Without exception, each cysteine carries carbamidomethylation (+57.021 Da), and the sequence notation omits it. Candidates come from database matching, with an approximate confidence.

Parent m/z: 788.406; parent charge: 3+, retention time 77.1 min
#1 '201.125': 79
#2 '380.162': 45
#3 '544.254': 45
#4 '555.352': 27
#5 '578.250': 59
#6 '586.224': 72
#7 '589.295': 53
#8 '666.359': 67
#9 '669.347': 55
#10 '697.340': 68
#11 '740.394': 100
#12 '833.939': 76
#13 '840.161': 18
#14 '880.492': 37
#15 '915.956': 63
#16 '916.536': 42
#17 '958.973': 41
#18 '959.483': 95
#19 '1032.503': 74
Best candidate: SLVFSYMGFETSVVKVEGQQK
ID confidence: probable, 90%
Chemical formula: C107H167N25O33S
Calculated monoisotopic mass: 2362.1879 Da
Protein: SusC-like TonB-dependent receptor (Fjoh_4814, A5FAF5)
Species: Flavobacterium johnsoniae
Observed mass: 2362.196 Da
Interpreted peaks: 201.125 = b2+, 589.295 = y5+, 666.359 = y12++, 833.939 = y15++, 958.973 = y17++, 1032.503 = b9+

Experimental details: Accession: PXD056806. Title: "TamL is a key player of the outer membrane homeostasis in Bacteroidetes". Derived from Flavobacterium johnsoniae. The sample: medium: CYE medium. The protease here was trypsin. Instrument = timsTOF Pro.